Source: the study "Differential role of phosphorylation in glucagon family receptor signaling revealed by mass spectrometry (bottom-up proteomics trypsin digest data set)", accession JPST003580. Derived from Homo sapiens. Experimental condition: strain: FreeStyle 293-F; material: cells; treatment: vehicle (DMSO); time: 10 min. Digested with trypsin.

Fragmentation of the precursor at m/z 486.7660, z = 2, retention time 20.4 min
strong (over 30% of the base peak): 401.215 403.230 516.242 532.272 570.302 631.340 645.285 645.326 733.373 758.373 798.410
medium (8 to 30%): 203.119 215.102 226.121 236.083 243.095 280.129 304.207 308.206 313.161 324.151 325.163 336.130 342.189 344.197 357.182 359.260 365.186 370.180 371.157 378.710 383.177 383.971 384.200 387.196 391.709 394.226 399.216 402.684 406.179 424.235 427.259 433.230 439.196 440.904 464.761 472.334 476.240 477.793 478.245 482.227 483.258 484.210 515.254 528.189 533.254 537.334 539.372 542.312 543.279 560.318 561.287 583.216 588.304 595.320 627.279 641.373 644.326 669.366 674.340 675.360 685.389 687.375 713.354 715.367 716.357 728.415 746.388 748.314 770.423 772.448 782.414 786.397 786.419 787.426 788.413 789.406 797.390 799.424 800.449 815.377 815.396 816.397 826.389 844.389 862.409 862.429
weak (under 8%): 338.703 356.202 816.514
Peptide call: (+57.02)-QRVEQQK (confidence 45%)
Precursor neutral mass: 971.517 Da
Matched peaks: y3+ = 403.23, y4+ = 532.27, y5+ = 631.34, y6++ = 394.23, b2+ = 342.19, b4+ = 570.30, y4-NH3+ = 515.25, y6-NH3+ = 770.42, b2-NH3+ = 325.16, b3-NH3+ = 424.24, p-NH3++ = 478.25